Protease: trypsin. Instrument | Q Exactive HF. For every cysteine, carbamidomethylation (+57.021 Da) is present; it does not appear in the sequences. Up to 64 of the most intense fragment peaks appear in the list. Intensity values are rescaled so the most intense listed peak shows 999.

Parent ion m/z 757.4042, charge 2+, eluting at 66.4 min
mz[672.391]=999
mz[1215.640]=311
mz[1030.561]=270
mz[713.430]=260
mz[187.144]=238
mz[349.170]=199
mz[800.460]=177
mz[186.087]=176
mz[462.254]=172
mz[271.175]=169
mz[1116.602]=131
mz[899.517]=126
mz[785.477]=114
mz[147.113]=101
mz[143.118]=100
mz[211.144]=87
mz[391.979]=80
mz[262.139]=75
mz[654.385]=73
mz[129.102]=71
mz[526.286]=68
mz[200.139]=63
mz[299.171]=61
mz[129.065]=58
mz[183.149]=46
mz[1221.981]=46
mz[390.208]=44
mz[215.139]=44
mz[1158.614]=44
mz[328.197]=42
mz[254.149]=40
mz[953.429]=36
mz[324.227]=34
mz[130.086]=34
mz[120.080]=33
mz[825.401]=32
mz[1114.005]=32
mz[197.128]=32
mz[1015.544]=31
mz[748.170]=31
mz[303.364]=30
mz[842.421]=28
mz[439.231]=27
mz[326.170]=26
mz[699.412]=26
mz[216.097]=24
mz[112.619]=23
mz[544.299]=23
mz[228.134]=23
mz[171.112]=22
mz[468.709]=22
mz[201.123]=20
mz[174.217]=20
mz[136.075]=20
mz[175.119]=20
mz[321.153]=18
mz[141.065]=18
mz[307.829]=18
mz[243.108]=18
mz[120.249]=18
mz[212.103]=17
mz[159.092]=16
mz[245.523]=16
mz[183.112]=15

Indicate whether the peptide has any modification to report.
No, nothing to report.

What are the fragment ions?
y1 +K at 147.11; y2 +D at 262.14; y3 +S at 349.17; y4 +L at 462.25; y6 +PL at 672.39; y7 +I at 785.48; y8 +N at 899.52; y9 +M at 1030.56; y10 +Q at 1158.61; y11 +G at 1215.64; b2 +AG at 129.07; b3 +G at 186.09; b4 +L at 299.17; b9 at 842.42; y1-H2O at 129.10; y1-NH3 at 130.09; y6-H2O at 654.39; a4 at 271.18; int. GL-CO at 143.12; int. GL at 171.11; int. LS-H2O at 183.11; int. IP-CO at 183.15; int. NI-CO at 200.14; int. LS at 201.12; int. IP at 211.14; int. NI at 228.13; int. IPL at 324.23; int. PLLSD at 526.29

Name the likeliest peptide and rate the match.
* AGGLGQMNIPLLSDK 0.99

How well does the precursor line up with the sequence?
Calculated m/z: 757.4058; error: -2.1 ppm.

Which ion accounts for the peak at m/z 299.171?
m/z 299.171 = b4; the first 4 residues (AGGL), charge 1+.